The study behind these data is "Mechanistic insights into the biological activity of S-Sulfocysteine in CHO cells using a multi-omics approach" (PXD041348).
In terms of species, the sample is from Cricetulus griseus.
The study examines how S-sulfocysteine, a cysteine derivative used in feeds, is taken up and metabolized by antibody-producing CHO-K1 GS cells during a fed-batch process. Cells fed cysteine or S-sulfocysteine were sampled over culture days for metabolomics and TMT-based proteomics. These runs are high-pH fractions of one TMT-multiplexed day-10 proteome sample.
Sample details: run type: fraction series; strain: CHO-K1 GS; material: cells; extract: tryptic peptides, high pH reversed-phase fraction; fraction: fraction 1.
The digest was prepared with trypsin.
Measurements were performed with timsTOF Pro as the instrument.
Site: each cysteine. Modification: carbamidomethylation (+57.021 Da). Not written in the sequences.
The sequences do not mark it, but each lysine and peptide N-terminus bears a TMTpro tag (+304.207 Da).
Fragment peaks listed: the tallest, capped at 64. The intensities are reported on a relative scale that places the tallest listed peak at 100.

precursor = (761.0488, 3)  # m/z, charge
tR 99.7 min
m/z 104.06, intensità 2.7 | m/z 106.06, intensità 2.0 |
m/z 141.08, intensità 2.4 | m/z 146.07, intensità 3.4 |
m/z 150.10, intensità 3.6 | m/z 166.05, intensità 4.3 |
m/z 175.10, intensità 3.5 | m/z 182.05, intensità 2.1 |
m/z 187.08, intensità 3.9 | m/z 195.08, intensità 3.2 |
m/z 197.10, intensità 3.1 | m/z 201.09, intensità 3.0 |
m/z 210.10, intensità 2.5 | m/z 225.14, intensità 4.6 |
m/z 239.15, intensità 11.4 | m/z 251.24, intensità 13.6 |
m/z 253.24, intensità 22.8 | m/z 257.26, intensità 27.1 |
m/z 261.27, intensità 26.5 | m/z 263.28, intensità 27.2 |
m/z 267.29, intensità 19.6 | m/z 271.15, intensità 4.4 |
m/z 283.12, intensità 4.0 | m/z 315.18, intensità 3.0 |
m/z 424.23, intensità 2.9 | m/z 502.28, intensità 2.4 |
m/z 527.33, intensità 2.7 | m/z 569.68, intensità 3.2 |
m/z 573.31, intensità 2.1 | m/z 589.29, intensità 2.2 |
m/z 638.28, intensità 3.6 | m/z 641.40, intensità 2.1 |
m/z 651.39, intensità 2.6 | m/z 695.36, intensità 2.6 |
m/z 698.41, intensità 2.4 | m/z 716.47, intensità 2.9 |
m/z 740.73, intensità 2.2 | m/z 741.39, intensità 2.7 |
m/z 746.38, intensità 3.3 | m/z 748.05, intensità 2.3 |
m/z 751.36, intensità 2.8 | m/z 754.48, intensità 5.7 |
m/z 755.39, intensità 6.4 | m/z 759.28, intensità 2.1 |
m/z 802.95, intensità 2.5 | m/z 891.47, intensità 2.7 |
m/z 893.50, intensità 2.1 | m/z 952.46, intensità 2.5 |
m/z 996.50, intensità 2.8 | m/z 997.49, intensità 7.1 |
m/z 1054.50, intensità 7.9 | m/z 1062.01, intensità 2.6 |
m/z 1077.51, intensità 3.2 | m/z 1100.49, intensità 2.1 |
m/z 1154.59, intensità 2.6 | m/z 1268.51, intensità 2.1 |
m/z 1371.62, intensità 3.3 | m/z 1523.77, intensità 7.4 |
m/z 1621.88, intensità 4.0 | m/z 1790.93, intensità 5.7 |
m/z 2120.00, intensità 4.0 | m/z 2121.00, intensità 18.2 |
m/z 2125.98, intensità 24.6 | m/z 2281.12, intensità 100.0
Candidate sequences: {"FQAEIPDRLTEGESDNR": 0.90}
Mods: only the fixed ones
Molecular formula: C90[13C]7H154N26[15N]2O35
Monoisotopic mass: 2280.1307 Da
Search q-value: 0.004
Source protein: Metastasis-associated gene family, member 2 (Mta2, A0A061I8L9)
Location: 153-169
Taxon: Cricetulus griseus
Neutral mass: 2280.125 Da
Fragment assignments: y13^2 (751.36), b3 (651.39), b5 (893.50), b11^2 (802.95), b13 (1790.93), y12-NH3 (1371.62)